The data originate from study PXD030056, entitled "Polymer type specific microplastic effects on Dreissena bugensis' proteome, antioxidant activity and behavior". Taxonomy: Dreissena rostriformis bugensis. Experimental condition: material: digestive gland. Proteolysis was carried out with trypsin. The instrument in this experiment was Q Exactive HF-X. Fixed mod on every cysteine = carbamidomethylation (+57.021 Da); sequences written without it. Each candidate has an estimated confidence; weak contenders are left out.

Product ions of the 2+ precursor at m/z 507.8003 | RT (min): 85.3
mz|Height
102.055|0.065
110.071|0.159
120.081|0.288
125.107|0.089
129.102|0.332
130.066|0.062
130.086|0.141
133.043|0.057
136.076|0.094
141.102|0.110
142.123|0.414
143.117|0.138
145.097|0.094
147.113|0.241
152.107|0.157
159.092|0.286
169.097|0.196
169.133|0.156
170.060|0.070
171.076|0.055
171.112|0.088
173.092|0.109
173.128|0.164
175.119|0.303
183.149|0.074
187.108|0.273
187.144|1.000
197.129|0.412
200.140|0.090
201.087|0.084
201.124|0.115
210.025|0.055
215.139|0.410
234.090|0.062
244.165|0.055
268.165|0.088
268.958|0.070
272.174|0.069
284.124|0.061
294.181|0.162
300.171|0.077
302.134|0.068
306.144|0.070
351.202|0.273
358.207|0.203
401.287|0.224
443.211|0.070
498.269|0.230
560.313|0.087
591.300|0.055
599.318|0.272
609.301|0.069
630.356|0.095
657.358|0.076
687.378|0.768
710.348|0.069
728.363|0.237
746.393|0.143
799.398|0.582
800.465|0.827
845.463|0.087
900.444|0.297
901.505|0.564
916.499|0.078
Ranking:
  ITLGNDLIR	99%
Modified residues: none
Molecular formula: C44H79N13O14
Monoisotopic mass: 1013.5869 Da
Precursor error: -0.9 ppm
Cleavages seen: 6 of 8
Measured neutral mass: 1013.586 Da
Termini: one end was not made by the enzyme
Residues whose order the peaks leave open: N5-D6
Ion assignments: 175.119: y1, 401.287: y3, 630.356: y5, 687.378: y6, 800.465: y7, 901.505: y8, 215.139: b2, 197.129: b2-18, 187.144: a2